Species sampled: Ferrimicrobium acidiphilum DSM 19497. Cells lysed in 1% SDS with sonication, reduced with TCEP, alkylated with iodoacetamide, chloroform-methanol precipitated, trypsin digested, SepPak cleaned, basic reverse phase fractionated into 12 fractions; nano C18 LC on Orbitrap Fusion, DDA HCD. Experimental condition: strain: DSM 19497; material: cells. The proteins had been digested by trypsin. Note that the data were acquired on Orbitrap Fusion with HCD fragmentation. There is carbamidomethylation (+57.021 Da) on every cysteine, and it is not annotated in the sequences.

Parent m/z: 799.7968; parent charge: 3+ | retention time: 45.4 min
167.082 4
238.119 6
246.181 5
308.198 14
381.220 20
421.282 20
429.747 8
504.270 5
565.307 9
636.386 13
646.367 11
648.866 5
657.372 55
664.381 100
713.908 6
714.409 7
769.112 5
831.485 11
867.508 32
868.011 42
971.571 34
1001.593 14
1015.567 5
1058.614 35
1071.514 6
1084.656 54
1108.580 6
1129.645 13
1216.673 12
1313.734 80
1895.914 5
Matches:
1. HASIVGVPPLLPSAGGITLLEEVK, 99%
Monoisotopic mass: 2396.3679 Da
Precursor error: +0.3 ppm
Cleavages seen: 13 of 23
Protein: Phosphoglycerate kinase (pgk, A0A0D8FUS2)
Location: 137-160
Species: Ferrimicrobium acidiphilum
Neutral mass: 2396.369 Da
Peak identities: 246.181 y2, 308.198 int. PPL, 381.220 b8^2+, 421.282 int. PPLL, 429.747 b9^2+, 504.270 y4, 565.307 b6, 636.386 a7, 646.367 b7-H2O, 657.372 y13^2+, 664.381 b7, 713.908 y14^2+, 714.409 y14^2+ iso1, 831.485 y7, 867.508 y17^2+, 868.011 y17^2+ iso1, 971.571 b10, 1001.593 y9, 1058.614 y10, 1084.656 b11, 1129.645 y11, 1216.673 y12, 1313.734 y13